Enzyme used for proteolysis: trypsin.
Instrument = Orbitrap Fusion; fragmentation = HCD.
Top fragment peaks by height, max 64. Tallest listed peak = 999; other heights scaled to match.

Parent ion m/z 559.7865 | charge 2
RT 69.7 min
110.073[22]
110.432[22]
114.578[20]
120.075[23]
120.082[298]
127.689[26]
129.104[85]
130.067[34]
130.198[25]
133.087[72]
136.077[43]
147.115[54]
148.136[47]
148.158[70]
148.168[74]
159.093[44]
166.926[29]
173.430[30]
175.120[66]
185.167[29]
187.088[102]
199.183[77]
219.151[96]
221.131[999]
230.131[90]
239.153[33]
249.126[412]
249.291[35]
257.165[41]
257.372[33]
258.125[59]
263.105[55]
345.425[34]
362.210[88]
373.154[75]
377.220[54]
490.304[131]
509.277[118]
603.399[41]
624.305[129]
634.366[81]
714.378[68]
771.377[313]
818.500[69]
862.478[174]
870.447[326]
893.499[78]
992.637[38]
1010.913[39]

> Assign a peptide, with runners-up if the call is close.
1) TFVFDFSQK (secure)

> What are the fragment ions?
120.082 (imm F), 129.104 (y1-H2O), 147.115 (y1), 221.131 (a2), 249.126 (b2), 257.165 (y2-H2O), 263.105 (int(FD)), 362.210 (y3), 509.277 (y4), 624.305 (y5), 771.377 (y6), 870.447 (y7)

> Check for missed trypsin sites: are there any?
The peptide contains none.

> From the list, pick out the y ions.
y1, y3, y4, y5, y6 and y7.

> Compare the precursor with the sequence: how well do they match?
The m/z should be 559.7795 in theory, so the error is +12.5 ppm.

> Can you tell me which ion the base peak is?
m/z 221.131 is identified as a2, representing the first 2 residues (TF), charge 1+, minus CO.